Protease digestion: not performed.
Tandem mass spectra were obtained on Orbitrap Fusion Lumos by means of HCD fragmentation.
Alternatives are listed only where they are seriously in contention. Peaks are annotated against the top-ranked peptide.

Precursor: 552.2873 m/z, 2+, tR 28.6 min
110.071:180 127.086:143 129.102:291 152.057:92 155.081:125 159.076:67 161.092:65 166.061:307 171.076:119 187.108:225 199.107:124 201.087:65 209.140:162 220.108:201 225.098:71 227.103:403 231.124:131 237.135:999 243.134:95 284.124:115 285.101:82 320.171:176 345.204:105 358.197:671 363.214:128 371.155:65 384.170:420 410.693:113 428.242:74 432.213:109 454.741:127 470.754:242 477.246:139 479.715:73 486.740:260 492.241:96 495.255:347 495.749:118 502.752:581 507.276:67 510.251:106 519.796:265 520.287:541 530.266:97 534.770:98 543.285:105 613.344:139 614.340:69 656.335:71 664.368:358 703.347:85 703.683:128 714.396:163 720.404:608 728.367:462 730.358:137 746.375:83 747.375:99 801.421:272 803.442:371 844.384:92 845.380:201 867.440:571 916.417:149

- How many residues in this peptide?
  The peptide has 9 residues.

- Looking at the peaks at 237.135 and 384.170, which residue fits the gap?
  Difference 147.035, in line with methionine (M) with oxidation (residue mass 147.035).

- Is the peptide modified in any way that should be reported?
  Modified: yes (oxidation on M3).

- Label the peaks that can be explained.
  * 358.197 = y3 +PEL
* 495.255 = y4 +H
* 720.404 = y6 +PK
* 867.440 = y7 +M(+15.99)
* 502.752 = y8++ +H
* 237.135 = b2 +VH
* 384.170 = b3 +M(+15.99)
* 746.375 = b6 +PKH
* 486.740 = b8++ +PE
* 243.134 = y2-H2O
* 477.246 = y4-H2O
* 803.442 = y7-CH4SO
* 470.754 = y8-CH4SO++
* 320.171 = b3-CH4SO
* 728.367 = b6-H2O
* 209.140 = a2
* 520.287 = prec-CH4SO++
* 543.285 = prec-H2O++
* 199.107 = int PE-CO
* 227.103 = int PE
* 285.101 = int HM(+15.99)
* 363.214 = int PKH
* 510.251 = int HM(+15.99)PK
* 110.071 = Imm-H

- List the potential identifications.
    VHM(+15.99)PKHPEL, high, 99%